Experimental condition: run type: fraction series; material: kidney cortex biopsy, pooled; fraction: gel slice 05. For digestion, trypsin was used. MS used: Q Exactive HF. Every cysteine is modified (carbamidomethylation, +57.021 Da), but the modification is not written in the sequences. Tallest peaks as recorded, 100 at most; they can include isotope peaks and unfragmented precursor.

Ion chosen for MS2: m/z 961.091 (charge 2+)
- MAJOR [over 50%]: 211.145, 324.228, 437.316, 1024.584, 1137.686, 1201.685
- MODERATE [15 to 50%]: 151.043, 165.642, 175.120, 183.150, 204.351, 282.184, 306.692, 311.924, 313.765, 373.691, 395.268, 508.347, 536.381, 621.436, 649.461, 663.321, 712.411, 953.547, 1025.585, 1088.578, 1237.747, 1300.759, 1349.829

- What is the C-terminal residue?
  It is arginine (R).

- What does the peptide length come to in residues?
  Length: 17 residues.

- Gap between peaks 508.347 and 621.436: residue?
  The gap equals 113.089 and corresponds to leucine or isoleucine (L/I), which has a residue mass of 113.084.

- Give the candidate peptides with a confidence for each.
  LAPLLLVLAQLINM(ox)NLR (confidence 99%)

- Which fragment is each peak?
  y1 +R 175.120 | y5 663.321 | y9 1088.578 | y10 +L 1201.685 | y11 +V 1300.759 | b3 +LAP 282.184 | b4 +L 395.268 | b5 +L 508.347 | b6 +L 621.436 | y6-CH4SO 712.411 | y10-CH4SO 1137.686 | y12-CH4SO 1349.829 | PLL internal 324.228 | PLLL internal 437.316 | PLLLV internal 536.381

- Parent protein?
  UDP-glucose:glycoprotein glucosyltransferase 1 (UGGT1, Q9NYU2), residues 1003 to 1019.

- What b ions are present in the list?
  b3, b4, b5 and b6.

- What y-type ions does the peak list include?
  y1, y5, y9, y10 and y11.

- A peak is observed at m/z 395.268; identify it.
  The ion b4 accounts for m/z 395.268: the first 4 residues (LAPL), charge 1+.